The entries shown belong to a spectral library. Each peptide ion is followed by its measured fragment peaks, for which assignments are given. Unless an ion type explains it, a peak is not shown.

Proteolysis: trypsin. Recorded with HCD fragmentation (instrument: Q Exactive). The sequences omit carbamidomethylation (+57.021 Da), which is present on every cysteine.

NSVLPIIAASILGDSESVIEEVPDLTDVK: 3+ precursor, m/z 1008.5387
211.144 11 LP internal
213.087 10 PD internal
215.139 6 LT internal
217.082 3 SE internal
243.134 8 IE internal
246.181 9 y(2)
259.092 5 EE internal
273.155 10 a(3)
283.139 22 b(3)-H2O
301.150 68 b(3)
312.155 4 VPD internal
324.228 17 LPI internal
326.170 4 EVP internal
361.208 8 y(3)
372.176 5 IEE internal
395.264 9 PIIA internal
396.223 4 b(4)-H2O
414.234 21 b(4)
427.217 5 PDLT internal
462.256 13 y(4)
466.302 11 PIIAA internal
511.289 5 b(5)
542.245 29 PDLTD internal
553.334 7 PIIAAS internal
575.340 16 y(5)
606.361 4 b(6)-H2O
624.369 7 b(6)
641.313 10 PDLTDV internal
720.430 4 b(7)-NH3
737.456 8 b(7)
769.406 5 y(7)-H2O
787.419 100 y(7)
808.491 6 b(8)
879.533 7 b(9)
886.487 24 y(8)
948.553 5 b(10)-H2O
997.518 4 y(9)-H2O
1015.530 18 y(9)
1061.637 8 b(11)-H2O
1126.567 5 y(10)-H2O
1144.573 32 y(10)
1257.657 33 y(11)
1356.723 5 y(12)
1443.751 6 y(13)
1831.892 6 y(17)
Reliability: 99%

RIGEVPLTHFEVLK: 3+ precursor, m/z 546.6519
120.081 33 imm. F
129.102 51 y(1)-H2O
130.086 48 y(1)-NH3
147.113 53 y(1)
185.165 28 VL-CO internal
213.160 10 VL internal
239.114 9 TH internal
260.197 17 y(2)
277.118 12 FE internal
376.187 11 FEV internal
386.721 11 y(6)(2+)
396.166 7 HFE-H2O internal
414.178 9 HFE internal
428.262 8 a(4)
456.257 74 b(4)
493.283 11 b(9)-H2O(2+)
502.288 23 b(9)(2+)
513.245 9 HFEV internal
527.330 22 a(5)
542.313 8 y(9)(2+)
555.325 100 b(5)
575.823 18 b(10)(2+)
635.378 18 y(5)
640.344 68 b(11)(2+)
689.879 18 b(12)(2+)
690.379 19 b(12)(2+)+i
737.465 15 a(7)
765.462 21 b(7)
772.436 18 y(6)
838.512 8 a(8)
848.499 14 b(8)-H2O
866.509 27 b(8)
873.483 23 y(7)
Reliability: 99%